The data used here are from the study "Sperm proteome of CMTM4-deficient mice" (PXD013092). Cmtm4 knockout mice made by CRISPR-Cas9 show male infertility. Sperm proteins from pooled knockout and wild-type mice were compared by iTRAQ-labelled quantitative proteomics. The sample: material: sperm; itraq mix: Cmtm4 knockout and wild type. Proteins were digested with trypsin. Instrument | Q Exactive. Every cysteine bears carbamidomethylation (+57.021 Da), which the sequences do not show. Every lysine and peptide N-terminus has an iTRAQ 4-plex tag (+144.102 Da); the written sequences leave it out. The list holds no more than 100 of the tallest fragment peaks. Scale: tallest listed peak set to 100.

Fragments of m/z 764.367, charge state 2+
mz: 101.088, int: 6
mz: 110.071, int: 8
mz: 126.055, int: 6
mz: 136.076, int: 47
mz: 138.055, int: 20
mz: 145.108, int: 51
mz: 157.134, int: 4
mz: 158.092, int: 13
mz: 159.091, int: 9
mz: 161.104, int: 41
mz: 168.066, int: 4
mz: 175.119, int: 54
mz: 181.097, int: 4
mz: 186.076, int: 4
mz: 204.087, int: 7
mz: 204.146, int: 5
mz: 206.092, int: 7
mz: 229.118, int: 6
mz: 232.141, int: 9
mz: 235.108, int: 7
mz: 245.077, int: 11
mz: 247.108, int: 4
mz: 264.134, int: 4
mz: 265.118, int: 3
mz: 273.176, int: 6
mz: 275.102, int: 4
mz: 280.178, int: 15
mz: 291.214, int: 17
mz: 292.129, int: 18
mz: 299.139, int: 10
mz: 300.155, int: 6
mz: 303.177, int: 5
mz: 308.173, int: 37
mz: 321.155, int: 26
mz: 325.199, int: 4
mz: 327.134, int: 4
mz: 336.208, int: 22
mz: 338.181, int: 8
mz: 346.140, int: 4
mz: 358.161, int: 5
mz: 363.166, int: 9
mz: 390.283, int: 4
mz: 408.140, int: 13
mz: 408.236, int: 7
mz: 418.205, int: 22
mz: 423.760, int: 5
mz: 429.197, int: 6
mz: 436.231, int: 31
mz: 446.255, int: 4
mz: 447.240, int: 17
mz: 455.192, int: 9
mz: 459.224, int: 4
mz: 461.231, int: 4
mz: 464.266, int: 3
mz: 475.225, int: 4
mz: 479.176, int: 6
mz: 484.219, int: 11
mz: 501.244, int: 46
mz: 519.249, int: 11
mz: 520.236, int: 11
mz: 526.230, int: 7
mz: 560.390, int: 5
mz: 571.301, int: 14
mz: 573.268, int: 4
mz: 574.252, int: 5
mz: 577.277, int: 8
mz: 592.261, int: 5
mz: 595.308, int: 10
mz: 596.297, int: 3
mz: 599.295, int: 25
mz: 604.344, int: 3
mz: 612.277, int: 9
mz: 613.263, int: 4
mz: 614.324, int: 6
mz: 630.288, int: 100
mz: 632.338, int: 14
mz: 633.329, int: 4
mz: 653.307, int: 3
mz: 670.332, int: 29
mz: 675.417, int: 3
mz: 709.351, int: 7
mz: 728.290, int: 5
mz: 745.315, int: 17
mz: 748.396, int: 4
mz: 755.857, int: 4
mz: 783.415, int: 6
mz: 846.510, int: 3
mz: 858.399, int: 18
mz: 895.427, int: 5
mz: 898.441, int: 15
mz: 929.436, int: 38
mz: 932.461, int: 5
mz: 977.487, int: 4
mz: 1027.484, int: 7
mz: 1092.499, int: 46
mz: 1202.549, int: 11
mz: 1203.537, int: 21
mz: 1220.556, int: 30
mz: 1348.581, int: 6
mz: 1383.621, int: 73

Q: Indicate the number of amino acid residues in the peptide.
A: 10 residues in total.

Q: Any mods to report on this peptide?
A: No modification to report.

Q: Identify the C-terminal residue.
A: R, that is, arginine.

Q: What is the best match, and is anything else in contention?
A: YQYAIDEYYR (prob. 99%)

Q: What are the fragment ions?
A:
  630.29 y4
  175.12 y1
  145.11 intact tag
  136.08 Y immonium
  1092.50 y8
  501.24 y3
  929.44 y7
  308.17 b1
  436.23 b2
  1220.56 y9
  670.33 b4
  321.16 y2-17
  599.30 b3
  1203.54 y9-17
  858.40 y6
  292.13 QY internal
  745.32 y5
  898.44 b6
  280.18 a1
  571.30 a3
  158.09 y1-17
  408.14 DEY internal
  1202.55 y9-18
  484.22 y3-17
  245.08 DE internal
  299.14 YY-28 internal
  612.28 y4-18
  363.17 QYA internal
  338.18 y2
  1027.48 b7
  235.11 YA internal
  408.24 a2
  429.20 AIDE internal
  783.42 b5
  300.16 AID internal
  229.12 ID internal
  358.16 IDE internal
  728.29 y5-17
  264.13 QY-28 internal
  327.13 YY internal
  613.26 y4-17
  755.86 p-17(2+)
  653.31 b4-17

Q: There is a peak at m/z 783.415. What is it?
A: The ion at m/z 783.415 is b5, corresponding to the first 5 residues (YQYAI), charge 1+.

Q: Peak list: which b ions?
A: b1, b2, b3, b4, b5, b6 and b7.